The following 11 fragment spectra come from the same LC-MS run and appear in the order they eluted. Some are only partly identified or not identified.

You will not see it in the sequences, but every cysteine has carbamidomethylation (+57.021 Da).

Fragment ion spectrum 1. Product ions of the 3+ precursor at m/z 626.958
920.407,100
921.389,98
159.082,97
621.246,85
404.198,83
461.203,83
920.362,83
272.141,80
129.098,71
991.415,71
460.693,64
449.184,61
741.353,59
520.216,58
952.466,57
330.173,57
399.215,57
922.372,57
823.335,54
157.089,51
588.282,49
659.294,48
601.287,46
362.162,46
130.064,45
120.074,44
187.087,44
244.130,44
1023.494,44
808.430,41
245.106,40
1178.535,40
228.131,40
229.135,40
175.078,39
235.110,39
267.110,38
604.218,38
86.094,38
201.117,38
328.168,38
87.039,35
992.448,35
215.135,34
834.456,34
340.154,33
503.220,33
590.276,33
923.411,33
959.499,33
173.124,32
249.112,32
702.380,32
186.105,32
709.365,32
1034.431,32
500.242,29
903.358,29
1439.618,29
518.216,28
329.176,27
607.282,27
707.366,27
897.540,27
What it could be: no confident match

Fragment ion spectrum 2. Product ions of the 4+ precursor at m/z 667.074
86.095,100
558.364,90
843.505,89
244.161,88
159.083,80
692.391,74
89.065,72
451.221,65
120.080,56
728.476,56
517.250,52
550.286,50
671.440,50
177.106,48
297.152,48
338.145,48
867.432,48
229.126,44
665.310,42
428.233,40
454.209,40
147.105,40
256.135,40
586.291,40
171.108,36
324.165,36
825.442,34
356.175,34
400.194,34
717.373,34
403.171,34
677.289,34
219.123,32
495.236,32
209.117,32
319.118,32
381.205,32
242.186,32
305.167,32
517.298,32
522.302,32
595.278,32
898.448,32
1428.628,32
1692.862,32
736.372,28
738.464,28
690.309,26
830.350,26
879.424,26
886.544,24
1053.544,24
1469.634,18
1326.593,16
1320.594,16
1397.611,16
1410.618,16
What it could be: no peptide assigned

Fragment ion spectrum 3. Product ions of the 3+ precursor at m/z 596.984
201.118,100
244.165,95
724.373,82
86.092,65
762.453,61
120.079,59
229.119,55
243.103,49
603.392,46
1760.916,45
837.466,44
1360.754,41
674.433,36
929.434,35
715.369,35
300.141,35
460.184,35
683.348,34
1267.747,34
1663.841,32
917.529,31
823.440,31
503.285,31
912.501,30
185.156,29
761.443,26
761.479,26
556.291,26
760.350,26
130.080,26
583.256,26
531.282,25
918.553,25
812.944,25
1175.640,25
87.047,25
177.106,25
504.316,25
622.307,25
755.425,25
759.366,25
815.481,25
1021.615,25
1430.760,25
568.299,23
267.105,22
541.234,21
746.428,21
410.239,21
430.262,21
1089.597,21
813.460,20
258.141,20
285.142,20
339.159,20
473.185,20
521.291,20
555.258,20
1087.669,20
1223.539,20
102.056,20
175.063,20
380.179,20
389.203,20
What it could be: unidentified

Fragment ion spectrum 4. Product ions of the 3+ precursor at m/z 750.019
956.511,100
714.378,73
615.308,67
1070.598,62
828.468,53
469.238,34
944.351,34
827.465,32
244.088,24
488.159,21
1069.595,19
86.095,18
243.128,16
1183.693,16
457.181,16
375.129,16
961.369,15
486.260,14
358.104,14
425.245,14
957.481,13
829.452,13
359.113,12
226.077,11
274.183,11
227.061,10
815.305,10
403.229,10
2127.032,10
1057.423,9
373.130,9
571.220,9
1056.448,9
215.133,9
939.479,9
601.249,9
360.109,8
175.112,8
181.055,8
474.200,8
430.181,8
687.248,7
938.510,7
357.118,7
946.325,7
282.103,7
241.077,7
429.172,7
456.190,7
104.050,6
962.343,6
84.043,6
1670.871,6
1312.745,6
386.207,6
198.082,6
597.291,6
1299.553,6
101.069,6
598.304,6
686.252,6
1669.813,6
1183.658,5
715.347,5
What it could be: not identified

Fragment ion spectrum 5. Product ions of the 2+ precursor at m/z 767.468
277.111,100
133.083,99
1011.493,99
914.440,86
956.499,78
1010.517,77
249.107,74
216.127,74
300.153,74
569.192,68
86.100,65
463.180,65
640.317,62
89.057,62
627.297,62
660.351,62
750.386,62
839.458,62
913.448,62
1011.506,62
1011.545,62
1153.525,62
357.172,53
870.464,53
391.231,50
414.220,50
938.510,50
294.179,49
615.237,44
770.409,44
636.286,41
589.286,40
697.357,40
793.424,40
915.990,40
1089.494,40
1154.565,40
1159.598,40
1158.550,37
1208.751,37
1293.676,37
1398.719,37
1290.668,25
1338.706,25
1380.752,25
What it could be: no reliable match

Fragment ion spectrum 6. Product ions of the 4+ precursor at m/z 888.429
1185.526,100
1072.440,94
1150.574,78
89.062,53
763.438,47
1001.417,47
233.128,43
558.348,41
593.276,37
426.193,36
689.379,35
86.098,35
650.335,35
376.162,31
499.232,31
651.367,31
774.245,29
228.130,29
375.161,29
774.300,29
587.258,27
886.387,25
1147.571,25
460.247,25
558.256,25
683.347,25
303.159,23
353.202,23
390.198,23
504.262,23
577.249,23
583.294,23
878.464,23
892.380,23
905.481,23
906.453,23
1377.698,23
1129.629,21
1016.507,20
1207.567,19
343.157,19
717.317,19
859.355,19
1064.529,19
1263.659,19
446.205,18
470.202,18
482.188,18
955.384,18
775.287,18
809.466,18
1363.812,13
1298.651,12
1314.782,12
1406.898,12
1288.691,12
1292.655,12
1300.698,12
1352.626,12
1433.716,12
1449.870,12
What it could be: no peptide assigned

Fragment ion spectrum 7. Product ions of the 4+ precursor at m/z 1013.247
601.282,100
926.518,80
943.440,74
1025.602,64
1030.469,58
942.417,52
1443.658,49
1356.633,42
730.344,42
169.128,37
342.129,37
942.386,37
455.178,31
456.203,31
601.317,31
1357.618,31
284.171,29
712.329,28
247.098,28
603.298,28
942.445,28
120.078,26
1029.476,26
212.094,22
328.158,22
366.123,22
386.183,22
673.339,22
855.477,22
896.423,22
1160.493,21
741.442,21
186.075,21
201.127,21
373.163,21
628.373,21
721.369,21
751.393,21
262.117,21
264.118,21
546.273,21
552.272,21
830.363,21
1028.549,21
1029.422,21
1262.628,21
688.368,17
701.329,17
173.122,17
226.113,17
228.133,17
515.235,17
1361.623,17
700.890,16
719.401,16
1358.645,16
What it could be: {"KLEGLSLNAVFNNVFNQQYIDQASPVMSPDEPNQDK": "65%", "KLEGLSLNAVFNNVFNKQYIDQASPVMSPDEPNQDK": "20%", "KLEGLSLNAVFNNVFNQQYINQASPVMSPDEPNQDK isolated at M+1": "5%"}
Different peptides fit this precursor.
Fragment annotation, taking the likeliest candidate: 120.078 immonium F | 342.129 PDE internal | 515.235 y9(2+) | 601.282 y5 | 628.373 b6 | 700.890 b13(2+) | 712.329 y6-18 | 730.344 y6 | 741.442 b7 | 855.477 b8 | 926.518 b9 | 942.417 y8 | 1025.602 b10 | 1160.493 y10 | 1356.633 y12 | 1443.658 y13

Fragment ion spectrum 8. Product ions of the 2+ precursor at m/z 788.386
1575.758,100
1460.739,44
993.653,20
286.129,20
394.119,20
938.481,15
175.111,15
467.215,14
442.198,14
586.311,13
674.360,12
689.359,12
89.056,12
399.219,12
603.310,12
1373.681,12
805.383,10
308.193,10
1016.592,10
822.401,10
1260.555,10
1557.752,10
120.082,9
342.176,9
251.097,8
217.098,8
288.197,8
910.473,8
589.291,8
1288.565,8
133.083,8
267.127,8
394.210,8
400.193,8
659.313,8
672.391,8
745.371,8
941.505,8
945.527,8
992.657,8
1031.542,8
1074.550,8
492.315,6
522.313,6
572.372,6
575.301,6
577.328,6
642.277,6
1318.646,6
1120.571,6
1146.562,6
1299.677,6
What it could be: none found

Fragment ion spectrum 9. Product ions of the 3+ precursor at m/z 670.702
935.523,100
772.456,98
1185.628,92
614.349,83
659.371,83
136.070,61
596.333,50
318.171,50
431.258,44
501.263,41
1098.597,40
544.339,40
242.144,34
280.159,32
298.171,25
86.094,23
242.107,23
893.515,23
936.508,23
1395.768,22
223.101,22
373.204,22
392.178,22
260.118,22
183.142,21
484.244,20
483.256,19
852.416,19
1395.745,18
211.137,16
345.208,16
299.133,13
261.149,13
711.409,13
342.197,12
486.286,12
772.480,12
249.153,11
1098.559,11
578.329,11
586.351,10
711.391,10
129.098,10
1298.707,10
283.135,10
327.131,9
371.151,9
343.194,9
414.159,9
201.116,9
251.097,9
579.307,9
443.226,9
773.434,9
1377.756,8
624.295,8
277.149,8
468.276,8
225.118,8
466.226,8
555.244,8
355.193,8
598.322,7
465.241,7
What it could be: no reliable match
Seems to contain ions of: LQTSAIPLSYYLDILGNK [z=3] - 431.258 y4 | 501.263 b5 | 614.349 b6 | 659.371 y6 | 772.456 y7 | 935.523 y8 | 1298.707 y11 | 1395.745 y12

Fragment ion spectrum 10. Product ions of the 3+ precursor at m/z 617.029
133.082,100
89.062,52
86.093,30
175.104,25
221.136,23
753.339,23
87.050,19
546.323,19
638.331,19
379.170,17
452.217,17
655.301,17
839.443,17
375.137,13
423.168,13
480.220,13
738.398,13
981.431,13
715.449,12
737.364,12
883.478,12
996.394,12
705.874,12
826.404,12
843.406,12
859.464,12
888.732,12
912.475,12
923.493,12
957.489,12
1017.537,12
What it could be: unassigned

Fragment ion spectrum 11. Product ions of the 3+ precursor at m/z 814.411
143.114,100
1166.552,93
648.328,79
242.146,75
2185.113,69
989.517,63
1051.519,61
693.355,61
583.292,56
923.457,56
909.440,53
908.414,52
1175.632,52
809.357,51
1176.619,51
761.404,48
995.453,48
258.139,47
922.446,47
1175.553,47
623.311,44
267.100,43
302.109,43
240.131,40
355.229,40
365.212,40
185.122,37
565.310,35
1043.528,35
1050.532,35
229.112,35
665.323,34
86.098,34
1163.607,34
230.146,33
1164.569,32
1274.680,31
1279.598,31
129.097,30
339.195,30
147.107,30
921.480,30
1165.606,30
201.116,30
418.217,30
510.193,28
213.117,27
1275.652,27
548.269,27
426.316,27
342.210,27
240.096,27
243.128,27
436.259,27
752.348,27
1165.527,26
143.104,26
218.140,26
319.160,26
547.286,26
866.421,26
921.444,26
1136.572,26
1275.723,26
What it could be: unknown

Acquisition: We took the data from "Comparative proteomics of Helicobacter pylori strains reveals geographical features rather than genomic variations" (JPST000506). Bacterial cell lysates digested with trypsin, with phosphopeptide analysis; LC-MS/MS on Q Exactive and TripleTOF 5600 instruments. Sample conditions: organism: Helicobacter pylori. The protease here was trypsin.